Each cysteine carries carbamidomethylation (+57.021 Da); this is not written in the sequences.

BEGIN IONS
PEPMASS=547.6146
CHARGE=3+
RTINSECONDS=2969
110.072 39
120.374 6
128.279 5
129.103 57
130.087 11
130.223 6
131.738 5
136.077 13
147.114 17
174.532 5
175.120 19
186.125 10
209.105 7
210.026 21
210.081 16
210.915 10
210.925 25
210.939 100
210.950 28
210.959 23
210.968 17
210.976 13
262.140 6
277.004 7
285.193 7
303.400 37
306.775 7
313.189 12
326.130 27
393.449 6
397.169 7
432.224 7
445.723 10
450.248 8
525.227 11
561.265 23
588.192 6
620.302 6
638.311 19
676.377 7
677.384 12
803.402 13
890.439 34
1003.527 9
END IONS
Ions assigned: H immonium = 110.072 | y1-H2O = 129.103 | y1-NH3 = 130.087 | y1 = 147.114 | y2 = 262.140 | internal AGAI = 313.189 | b3 = 326.130 | b4 = 397.169 | y10 2+ = 445.723 | b6 = 525.227 | y6 = 561.265 | b7-H2O = 620.302 | b7 = 638.311 | y9 = 803.402 | y10 = 890.439 | y11 = 1003.527
Matches: {"MGHAGAIISGGKGGANDK": 0.99}
Elemental formula: C67H113N23O23S; Backbone bonds with an ion: 9 of 17; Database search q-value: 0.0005; Species: Drosophila melanogaster; Neutral mass: 1639.822 Da; Order not fixed by the main ion series: M1-H3, G5-A6, G10-K12, G13-N16

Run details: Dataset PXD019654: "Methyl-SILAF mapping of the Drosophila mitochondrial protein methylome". Sample origin: Drosophila melanogaster. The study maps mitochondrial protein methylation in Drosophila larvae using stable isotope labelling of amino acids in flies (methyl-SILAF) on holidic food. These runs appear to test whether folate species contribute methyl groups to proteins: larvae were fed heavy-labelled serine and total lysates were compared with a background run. The proteins were cleaved with trypsin. Acquired with HCD fragmentation.